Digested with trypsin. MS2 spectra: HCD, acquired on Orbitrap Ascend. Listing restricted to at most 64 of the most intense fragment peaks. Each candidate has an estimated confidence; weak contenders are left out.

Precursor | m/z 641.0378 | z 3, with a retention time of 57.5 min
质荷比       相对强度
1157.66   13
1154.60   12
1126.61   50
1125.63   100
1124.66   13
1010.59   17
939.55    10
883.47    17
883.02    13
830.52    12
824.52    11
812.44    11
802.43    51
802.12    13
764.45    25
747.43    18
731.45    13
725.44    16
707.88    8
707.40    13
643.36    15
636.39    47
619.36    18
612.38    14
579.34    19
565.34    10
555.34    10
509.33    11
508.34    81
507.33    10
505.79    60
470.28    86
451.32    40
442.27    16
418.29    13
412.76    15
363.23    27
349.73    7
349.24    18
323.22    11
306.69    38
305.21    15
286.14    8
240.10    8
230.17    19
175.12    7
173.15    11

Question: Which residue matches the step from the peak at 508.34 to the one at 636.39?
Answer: The two peaks differ by 128.05; this matches glutamine (Q), residue mass 128.06.

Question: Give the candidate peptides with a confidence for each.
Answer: (tmtpro)-HLGIVDAFQQGK(tmtpro)
Match confidence: confident
Alternatives: none in contention

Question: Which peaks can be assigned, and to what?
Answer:
286.14  int VDA
305.21  cleaved tag
306.69  b3(2+)
363.23  b4(2+)
412.76  b5(2+)
442.27  b1
451.32  y1
470.28  b6(2+)
505.79  b7(2+)
508.34  y2
555.34  b2
579.34  b8(2+)
612.38  b3
619.36  y3-NH3
636.39  y3
643.36  b9(2+)
707.40  b10(2+)
747.43  y4-NH3
764.45  y4
824.52  b5
939.55  b6
1010.59  b7
1157.66  b8